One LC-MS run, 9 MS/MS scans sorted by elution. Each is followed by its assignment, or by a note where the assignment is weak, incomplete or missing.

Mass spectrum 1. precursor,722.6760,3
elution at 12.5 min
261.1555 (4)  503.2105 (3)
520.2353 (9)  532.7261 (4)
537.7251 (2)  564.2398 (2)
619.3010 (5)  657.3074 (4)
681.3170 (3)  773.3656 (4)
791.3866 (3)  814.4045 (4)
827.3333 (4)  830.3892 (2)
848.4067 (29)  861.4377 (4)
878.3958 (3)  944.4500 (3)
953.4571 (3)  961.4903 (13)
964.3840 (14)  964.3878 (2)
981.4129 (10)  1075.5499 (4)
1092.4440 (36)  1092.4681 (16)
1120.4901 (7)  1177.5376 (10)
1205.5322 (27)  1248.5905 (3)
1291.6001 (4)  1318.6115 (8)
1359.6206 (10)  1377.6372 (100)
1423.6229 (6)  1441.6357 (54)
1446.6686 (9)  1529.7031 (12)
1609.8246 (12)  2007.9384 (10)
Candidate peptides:
- SAD[Dehydrated]GDEGGRHQLIGATVGSDNK	35%
- SADGD[Dehydrated]EGGRHQLIGATVGSDNK	35%
- S[Dehydrated]ADGDEGGRHQLIGATVGSDNK	10%
- SADGDE[Dehydrated]GGRHQLIGATVGSDNK	5%
- another sequence or form	15%
The site of the modification is ambiguous.
Taxon: Chlamydomonas reinhardtii
Precursor neutral mass: 2165.006 Da
Assigned peaks (first sequence):
ion	m/z
y2	261.1555
y5-NH3	503.2105
y5	520.2353
b11-H2O++	537.7251
y6	619.3010
y8-H2O	773.3656
y8	791.3866
b9	827.3333
y9-H2O	830.3892
y9	848.4067
y17-NH3++	861.4377
y10-NH3	944.4500
y10	961.4903
b10	964.3878
b11	1092.4440
a12	1177.5376
b12	1205.5322
b13	1318.6115
b15	1446.6686
b16-H2O	1529.7031
y16	1609.8246
y20	2007.9384

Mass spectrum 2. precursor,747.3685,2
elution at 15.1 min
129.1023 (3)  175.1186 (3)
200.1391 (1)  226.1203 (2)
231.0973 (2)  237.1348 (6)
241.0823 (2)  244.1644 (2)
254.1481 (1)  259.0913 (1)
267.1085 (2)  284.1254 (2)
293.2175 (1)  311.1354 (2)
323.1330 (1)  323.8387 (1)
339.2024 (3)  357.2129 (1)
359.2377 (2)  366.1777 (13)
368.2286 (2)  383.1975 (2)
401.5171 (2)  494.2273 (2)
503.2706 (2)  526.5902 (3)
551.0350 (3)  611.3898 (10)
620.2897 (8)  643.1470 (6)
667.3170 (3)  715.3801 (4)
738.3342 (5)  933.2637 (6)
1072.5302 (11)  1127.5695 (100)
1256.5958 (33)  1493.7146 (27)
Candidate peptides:
- VHEPGEVAEADLAR as its M+1 isotope	30%
- another sequence or form	70%
Precursor neutral mass: 1492.722 Da (M+1 peak)
Assigned peaks:
ion	m/z
y1	175.1186
b2	237.1348
internal HE	267.1085
internal EPG	284.1254
y3	359.2377
b3	366.1777
y12-NH3++	620.2897
y11	1127.5695
y12	1256.5958

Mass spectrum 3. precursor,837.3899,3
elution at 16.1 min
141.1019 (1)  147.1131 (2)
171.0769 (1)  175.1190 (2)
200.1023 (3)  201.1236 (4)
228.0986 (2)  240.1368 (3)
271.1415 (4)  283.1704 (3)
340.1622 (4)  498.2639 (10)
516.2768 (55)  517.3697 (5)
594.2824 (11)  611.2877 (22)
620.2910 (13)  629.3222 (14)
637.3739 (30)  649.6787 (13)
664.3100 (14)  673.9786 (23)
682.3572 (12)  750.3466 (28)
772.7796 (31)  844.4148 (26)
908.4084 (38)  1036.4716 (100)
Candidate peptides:
- SLGTAGAAAEEAGTSGAAGAASSM[Oxidation]PGGSAK as its M+1 isotope	60%
- another sequence or form	40%
Precursor neutral mass: 2509.148 Da (M+1 peak)
Assigned peaks:
ion	m/z
y1	147.1131
internal AGA	200.1023
b2	201.1236
b3-H2O	240.1368
internal AGAA	271.1415
y6-H2O	498.2639
y6	516.2768
b8	629.3222
b9-H2O	682.3572
y8	750.3466
y10-CH4SO	844.4148
y10	908.4084
y12	1036.4716

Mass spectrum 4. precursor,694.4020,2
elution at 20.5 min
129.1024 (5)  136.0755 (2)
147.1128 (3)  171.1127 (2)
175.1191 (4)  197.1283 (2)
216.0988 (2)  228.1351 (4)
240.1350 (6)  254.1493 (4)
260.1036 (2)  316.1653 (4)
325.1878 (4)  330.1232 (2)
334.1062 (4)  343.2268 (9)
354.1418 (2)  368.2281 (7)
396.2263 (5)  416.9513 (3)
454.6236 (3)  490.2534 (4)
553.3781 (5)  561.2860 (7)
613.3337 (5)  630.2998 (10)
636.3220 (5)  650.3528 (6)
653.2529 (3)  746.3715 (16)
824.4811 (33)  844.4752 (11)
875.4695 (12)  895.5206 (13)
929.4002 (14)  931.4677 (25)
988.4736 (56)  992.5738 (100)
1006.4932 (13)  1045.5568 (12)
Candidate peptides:
- K[Formyl]PAAPAPSSPLPVK	65%
- [Formyl]-KPAAPAPSSPLPVK	10%
- another sequence or form	25%
The site of the modification is ambiguous.
Precursor neutral mass: 1386.789 Da
Assigned peaks (first sequence):
ion	m/z
a1	129.1024
y1	147.1128
internal PV	197.1283
internal PAA	240.1350
b2	254.1493
b3	325.1878
a4	368.2281
b4	396.2263
y5	553.3781
y8	824.4811
y9	895.5206
y10	992.5738
b11	1045.5568

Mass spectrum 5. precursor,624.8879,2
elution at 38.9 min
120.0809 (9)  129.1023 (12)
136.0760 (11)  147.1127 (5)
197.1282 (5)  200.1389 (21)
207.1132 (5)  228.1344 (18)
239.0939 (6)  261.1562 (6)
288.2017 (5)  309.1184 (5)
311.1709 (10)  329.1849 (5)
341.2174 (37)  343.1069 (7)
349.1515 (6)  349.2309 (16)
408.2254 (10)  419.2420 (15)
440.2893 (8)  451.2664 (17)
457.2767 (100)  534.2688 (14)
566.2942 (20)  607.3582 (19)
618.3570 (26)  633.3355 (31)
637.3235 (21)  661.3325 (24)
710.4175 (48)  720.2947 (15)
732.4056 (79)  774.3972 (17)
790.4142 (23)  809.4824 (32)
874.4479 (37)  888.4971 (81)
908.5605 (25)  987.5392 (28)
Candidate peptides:
- NILVVGPVPGK[Formyl]K	90%
Formula: C58H101N15O15
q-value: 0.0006
Taxon: Chlamydomonas reinhardtii
Precursor neutral mass: 1247.761 Da
Assigned peaks:
ion	m/z
y1-H2O	129.1023
y1	147.1127
a2	200.1389
b2	228.1344
internal PGK[Formyl]	311.1709
b3	341.2174
b4	440.2893
y4	457.2767
y7	710.4175
y8	809.4824
y9	908.5605

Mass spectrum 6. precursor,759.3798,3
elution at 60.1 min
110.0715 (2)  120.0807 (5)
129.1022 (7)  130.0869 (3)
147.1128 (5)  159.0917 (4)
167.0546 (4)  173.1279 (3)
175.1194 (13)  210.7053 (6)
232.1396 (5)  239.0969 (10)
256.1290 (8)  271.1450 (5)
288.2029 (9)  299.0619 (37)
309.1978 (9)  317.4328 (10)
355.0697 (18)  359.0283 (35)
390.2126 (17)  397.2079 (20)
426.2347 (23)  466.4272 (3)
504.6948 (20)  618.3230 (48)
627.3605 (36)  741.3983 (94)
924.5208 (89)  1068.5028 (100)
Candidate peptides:
- SRGNVINPDDVVDQFGADSLR as its M+2 isotope	90%
Formula: C95H152N30O35
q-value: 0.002
Taxon: Chlamydomonas reinhardtii
Precursor neutral mass: 2275.118 Da (M+2 peak)
Assigned peaks:
ion	m/z
immonium F	120.0807
y1	175.1194
y2	288.2029
y6	618.3230
b6	627.3605
b7	741.3983
b10	1068.5028

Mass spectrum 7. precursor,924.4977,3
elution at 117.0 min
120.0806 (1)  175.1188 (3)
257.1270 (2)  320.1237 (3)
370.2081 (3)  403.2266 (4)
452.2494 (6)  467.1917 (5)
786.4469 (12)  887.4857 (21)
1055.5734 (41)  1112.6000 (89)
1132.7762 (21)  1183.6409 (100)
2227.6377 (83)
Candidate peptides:
- YGTNSVELLAAVQQLAGPATGLNVLDR as its M+1 isotope	90%
Formula: C121H200N34O40
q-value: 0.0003
Taxon: Chlamydomonas reinhardtii
Precursor neutral mass: 2770.471 Da (M+1 peak)
Assigned peaks:
ion	m/z
y1	175.1188
internal QQL	370.2081
y3	403.2266
y7	786.4469
y8	887.4857
y10	1055.5734
y11	1112.6000
y12	1183.6409

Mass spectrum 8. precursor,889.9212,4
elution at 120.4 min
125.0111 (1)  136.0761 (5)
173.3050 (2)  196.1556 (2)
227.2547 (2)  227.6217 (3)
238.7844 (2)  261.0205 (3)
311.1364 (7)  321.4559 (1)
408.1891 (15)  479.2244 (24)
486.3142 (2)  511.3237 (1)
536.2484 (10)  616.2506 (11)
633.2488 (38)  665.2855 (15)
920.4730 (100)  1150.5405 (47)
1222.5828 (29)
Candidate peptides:
- VN[Ammonia-loss]GGPAGEGLDPLYPGESFDPLGLADDPDTFAELK	35%
- another sequence or form	65%
Precursor neutral mass: 3555.656 Da
Assigned peaks:
ion	m/z
immonium Y	136.0761
b4	311.1364
b5	408.1891
b6	479.2244
b7	536.2484
b8	665.2855
y8	920.4730
y10	1150.5405

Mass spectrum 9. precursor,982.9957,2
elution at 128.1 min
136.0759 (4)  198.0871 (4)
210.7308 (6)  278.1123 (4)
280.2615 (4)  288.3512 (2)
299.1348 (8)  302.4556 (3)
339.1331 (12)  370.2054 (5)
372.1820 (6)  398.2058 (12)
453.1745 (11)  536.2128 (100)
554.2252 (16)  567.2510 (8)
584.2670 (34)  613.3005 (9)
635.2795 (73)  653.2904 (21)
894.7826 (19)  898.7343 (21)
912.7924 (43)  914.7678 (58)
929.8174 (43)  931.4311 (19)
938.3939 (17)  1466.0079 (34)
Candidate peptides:
- [Formyl]-FYNTVIEELPSNVADLI	40%
- another sequence or form	60%
Precursor neutral mass: 1963.977 Da
Assigned peaks:
ion	m/z
immonium Y	136.0759
internal PSN	299.1348
b2	339.1331
internal PSNV	398.2058
b3	453.1745
b4-H2O	536.2128
b4	554.2252
internal PSNVAD	584.2670
b5-H2O	635.2795
b5	653.2904

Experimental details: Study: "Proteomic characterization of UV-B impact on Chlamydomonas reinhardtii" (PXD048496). The sample under study is from Chlamydomonas reinhardtii. Conditions of this sample: material: cells, membrane-enriched pellet; treatment: UV-B; time: 16 h; medium: High Salt Medium. The sample was digested using trypsin. Mass spectrometer: Q Exactive HF.